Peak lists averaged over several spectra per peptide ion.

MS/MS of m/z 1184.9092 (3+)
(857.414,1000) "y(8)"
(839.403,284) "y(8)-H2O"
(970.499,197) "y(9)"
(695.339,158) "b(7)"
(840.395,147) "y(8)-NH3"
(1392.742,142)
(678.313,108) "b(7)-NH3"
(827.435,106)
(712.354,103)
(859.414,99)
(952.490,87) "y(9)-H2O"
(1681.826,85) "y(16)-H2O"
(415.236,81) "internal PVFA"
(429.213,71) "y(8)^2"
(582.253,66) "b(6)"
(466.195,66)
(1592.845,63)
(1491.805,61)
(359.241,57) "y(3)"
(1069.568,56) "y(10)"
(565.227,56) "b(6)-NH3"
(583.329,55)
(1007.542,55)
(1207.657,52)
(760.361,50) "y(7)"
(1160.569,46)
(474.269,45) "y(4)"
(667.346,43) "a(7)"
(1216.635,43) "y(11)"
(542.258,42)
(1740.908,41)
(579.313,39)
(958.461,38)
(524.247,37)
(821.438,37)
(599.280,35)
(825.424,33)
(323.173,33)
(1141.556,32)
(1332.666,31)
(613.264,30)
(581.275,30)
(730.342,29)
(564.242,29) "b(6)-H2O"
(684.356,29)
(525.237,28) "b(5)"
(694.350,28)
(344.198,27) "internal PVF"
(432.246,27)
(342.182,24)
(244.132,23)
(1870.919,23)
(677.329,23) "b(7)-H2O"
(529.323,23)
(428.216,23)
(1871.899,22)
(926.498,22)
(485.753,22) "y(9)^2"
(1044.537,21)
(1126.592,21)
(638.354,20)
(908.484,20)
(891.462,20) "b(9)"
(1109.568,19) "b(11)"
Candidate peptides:
- E[-18.0106]AN[+0.9840]NLGIPVFAIVDTNSDPDGVDFVIPGNDDAIR [low]
- E[-18.0106]ANN[+0.9840]LGIPVFAIVDTNSDPDGVDFVIPGNDDAIR [very low]
The site of the modification is ambiguous.

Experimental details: Sample from Escherichia coli. Precursor fragmentation: HCD.